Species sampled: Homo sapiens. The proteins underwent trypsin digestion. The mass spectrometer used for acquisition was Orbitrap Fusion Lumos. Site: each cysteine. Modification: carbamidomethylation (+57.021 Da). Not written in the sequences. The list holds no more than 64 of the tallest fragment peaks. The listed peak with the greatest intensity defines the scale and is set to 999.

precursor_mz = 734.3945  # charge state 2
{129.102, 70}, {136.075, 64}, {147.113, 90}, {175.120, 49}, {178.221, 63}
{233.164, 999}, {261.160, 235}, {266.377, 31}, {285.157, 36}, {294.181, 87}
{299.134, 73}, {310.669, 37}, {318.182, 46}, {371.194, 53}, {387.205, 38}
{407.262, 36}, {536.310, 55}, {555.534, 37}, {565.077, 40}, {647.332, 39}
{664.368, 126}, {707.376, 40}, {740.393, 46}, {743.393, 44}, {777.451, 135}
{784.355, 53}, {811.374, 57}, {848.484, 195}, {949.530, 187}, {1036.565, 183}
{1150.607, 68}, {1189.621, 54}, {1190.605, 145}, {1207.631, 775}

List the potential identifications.
1) FIGNSTAIQELFK - 99%

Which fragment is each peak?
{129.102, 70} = y1-18, {136.075, 64} = unassigned, {147.113, 90} = y1, {175.120, 49} = unassigned, {178.221, 63} = unassigned
{233.164, 999} = a2, {261.160, 235} = b2, {266.377, 31} = unassigned, {285.157, 36} = internal IGN, {294.181, 87} = y2
{299.134, 73} = unassigned, {310.669, 37} = unassigned, {318.182, 46} = b3, {371.194, 53} = internal IQE, {387.205, 38} = unassigned
{407.262, 36} = y3, {536.310, 55} = y4, {555.534, 37} = unassigned, {565.077, 40} = unassigned, {647.332, 39} = y5-17
{664.368, 126} = y5, {707.376, 40} = unassigned, {740.393, 46} = unassigned, {743.393, 44} = unassigned, {777.451, 135} = y6
{784.355, 53} = unassigned, {811.374, 57} = unassigned, {848.484, 195} = y7, {949.530, 187} = y8, {1036.565, 183} = y9
{1150.607, 68} = y10, {1189.621, 54} = y11-18, {1190.605, 145} = y11-17, {1207.631, 775} = y11

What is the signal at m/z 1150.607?
At m/z 1150.607 the ion is y10, which denotes the last 10 residues (NSTAIQELFK), charge 1+.